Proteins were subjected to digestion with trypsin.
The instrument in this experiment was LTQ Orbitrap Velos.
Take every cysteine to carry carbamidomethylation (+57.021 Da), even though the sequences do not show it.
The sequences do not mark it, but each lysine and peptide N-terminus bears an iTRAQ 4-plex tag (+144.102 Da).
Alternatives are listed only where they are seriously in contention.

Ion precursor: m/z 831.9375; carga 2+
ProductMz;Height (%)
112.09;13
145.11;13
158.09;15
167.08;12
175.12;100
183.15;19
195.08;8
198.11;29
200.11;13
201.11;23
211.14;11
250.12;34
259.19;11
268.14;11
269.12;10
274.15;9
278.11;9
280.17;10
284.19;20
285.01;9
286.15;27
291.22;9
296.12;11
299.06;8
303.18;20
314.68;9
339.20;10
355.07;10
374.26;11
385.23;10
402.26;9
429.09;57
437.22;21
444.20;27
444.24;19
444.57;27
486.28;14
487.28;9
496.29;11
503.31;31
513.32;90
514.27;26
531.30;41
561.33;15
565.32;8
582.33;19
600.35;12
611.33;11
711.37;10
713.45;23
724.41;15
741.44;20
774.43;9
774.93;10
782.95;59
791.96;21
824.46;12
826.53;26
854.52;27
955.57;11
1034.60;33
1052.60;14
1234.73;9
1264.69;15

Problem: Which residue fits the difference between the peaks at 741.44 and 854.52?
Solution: The gap equals 113.08 and corresponds to leucine or isoleucine (L/I), which has a residue mass of 113.08.

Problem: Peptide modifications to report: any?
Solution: Yep: phosphorylation on S8.

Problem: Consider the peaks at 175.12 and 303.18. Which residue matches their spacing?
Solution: A residue mass of 128.06, that of glutamine (Q), matches the observed gap of 128.06.

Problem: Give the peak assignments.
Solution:
y1 +R	175.12
y2 +Q	303.18
y4 +PL	513.32
b2 +RT	402.26
b3 +E	531.30
b5 +PI	741.44
b6 +L	854.52
y1-17	158.09
y2-17	286.15
y4-17	496.29
y5-98	582.33
y6-98	711.37
y7-98	824.46
y9-98	1034.60
y11-98	1264.69
b2-17	385.23
b3-17	514.27
b4-17	611.33
b5-17	724.41
a2	374.26
a3	503.31
a5	713.45
a6	826.53
p-98^2+	782.95
int PI-28	183.15
int PI	211.14
int PLQ	339.20
immonium R-17	112.09
tag ion	145.11

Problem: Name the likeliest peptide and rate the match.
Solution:
1. RTEPILES(ph)PLQR | 99%

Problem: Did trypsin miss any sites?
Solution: The number of missed sites is 1: after R1.

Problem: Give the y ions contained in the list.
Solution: y1, y2 and y4.

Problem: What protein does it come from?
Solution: TRAF2 and NCK-interacting protein kinase (TNIK, Q9UKE5), residues 713 to 724.